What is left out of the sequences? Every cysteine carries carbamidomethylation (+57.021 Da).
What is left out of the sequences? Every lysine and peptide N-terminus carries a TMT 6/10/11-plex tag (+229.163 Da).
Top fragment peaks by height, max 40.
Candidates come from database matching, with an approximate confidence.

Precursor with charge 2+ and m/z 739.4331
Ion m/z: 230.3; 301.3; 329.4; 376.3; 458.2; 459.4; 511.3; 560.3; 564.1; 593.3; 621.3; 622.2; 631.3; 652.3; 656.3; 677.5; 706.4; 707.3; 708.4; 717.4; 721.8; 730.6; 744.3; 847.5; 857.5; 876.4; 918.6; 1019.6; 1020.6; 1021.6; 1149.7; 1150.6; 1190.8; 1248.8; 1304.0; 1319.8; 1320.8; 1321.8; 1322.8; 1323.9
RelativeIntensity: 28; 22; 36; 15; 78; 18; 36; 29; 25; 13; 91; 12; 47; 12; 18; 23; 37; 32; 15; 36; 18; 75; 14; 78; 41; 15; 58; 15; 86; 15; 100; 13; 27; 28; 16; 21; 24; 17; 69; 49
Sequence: VEYLLATGNLR
Match confidence: very strong
Also possible: none close
PTMs: only the fixed ones; Species: Paratrimastix pyriformis; Observed mass: 1476.852 Da; Residues the ladder does not order: G8-N9, L10-R11
Assignments: 1149.7 = y10, 621.3 = b3, 1020.6 = y9, 458.2 = b2, 847.5 = b5, 730.6 = parent-H2O^2, 918.6 = b6, 631.3 = y6, 857.5 = y8, 706.4 = a4, 329.4 = b1, 511.3 = y9^2, 560.3 = y5, 1190.8 = b9, 301.3 = a1, 1021.6 = y9 M+1, 1019.6 = b7, 744.3 = y7, 593.3 = a3, 1150.6 = y10 M+1, 622.2 = b3 M+1

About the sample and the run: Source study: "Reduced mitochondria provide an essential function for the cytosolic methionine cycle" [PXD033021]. Biological source: Paratrimastix pyriformis. Sample details: material: cells; tmt channels: differential centrifugation subcellular fractions (LOPIT). Proteolysis was carried out with trypsin. Measured on Orbitrap Fusion (CID). Fragment tolerance: 0.5 m/z.